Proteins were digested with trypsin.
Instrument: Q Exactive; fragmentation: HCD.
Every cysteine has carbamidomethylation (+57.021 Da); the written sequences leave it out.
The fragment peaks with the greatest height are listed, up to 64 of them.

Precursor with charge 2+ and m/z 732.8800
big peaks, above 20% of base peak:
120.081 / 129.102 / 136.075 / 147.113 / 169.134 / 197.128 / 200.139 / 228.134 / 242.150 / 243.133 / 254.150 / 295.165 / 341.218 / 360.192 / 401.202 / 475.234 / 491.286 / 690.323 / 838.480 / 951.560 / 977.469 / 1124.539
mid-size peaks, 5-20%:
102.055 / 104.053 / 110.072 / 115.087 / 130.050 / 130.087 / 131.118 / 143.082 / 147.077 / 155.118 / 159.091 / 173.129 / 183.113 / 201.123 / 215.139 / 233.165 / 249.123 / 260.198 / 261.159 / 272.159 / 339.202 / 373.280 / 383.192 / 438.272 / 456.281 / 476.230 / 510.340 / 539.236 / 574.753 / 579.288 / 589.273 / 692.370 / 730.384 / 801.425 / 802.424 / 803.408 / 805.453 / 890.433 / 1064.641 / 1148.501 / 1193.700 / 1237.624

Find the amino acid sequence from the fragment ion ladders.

The precursor is at m/z 732.8800, its charge is 2+, and its neutral mass is 1463.745 Da.

Here is the y series, read from the C-terminus and starting from water plus a proton (19.018):
y1 147.113: +128.095 = K
y? 475.234: +328.121 = a gap, left open
y? 589.273: +114.039 = N
y? 690.323: +101.050 = T
y? 803.408: +113.085 = L/I
y? 890.433: +87.025 = S
y? 977.469: +87.036 = S
y? 1124.539: +147.070 = F
y? 1237.624: +113.085 = L/I
MH+ exceeds the last y ion by 227.13, corresponding to maybe A + R, or L/I + N, or Q + V; order not shown

Take a proton (1.007) as the start and read the b series from the N-terminus:
b2 228.134: +227.127 = maybe A + R, or L/I + N, or Q + V; order not shown
b3 341.218: +113.084 = L/I

Putting the steps together: [gap 227.127]LFSSLTN[gap 328.121]K. This is not a full sequence. L is written for L/I.

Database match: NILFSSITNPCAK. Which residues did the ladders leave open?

- NI: calculated 227.127, observed 227.127
- PC(+57.02)A: calculated 328.121, observed 328.121
Whole peptide: calculated 1463.744 Da, measured 1463.745.

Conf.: secure, 99%
Assigned peaks: 120.081 (imm. F) | 129.102 (y1-18) | 130.087 (y1-17) | 147.113 (y1) | 200.139 (a2) | 201.123 (y2-17) | 228.134 (b2) | 341.218 (b3) | 475.234 (y4) | 589.273 (y5) | 690.323 (y6) | 803.408 (y7) | 890.433 (y8) | 977.469 (y9) | 1124.539 (y10) | 1237.624 (y11)